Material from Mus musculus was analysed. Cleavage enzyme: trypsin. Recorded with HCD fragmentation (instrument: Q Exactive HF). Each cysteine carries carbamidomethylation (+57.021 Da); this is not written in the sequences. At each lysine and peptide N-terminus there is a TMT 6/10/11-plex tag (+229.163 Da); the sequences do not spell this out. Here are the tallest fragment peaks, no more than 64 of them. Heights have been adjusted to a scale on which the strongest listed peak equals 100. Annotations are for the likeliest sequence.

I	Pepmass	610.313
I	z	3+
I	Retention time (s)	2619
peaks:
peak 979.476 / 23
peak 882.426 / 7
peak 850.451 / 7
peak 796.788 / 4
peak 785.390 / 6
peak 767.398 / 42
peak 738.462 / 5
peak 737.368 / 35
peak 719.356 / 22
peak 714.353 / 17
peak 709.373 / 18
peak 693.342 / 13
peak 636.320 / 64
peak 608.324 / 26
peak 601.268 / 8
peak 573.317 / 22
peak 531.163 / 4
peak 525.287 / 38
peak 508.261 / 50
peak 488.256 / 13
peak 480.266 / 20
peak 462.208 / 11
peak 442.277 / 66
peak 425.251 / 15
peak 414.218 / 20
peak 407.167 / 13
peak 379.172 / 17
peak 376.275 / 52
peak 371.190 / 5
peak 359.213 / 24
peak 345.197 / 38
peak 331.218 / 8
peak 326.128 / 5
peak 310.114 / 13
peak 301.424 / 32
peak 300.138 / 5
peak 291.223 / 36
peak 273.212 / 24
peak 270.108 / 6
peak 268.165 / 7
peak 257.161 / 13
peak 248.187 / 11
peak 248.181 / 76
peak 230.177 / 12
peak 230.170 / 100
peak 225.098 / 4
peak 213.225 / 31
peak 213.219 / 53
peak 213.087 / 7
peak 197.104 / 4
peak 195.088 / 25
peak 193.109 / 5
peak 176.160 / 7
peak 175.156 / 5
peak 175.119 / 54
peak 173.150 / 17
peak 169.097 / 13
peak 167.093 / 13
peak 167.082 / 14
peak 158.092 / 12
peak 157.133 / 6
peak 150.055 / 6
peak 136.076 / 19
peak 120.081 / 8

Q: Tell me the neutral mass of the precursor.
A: Take the m/z, subtract 1.00728, multiply what remains by 3, and you get 1827.917 Da.

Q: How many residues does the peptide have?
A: Its length is 14 residues.

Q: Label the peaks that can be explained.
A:
| m/z | ion |
|---|---|
| 230.170 | whole tag |
| 442.277 | y4 |
| 636.320 | b3 |
| 175.119 | y1 |
| 508.261 | b2 |
| 767.398 | y7 |
| 345.197 | b1 |
| 737.368 | b4 |
| 608.324 | a3 |
| 195.088 | internal GH |
| 979.476 | y9 |
| 573.317 | y5 |
| 719.356 | b4-H2O |
| 480.266 | a2 |
| 136.076 | imm(Y) |
| 709.373 | a4 |
| 425.251 | y4-NH3 |
| 257.161 | y2-NH3 |
| 167.093 | internal GH-CO |
| 407.167 | internal PDGH |
| 169.097 | internal PA |
| 310.114 | internal DGH |
| 158.092 | y1-NH3 |
| 850.451 | b5 |
| 213.087 | internal PD |
| 268.165 | internal PAV |
| 882.426 | y8 |
| 270.108 | internal PDG |
| 300.138 | internal MPA |
| 326.128 | internal GHM |

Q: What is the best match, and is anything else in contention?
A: DYQTLPDGHMPAVR
Reliability: confident

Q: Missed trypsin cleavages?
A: No missed sites.

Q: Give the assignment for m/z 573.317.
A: The signal at m/z 573.317 corresponds to y5, namely the last 5 residues (MPAVR), charge 1+.

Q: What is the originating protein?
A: Actin-binding LIM protein 1 (Ablim1, Q8K4G5), residues 770 to 783.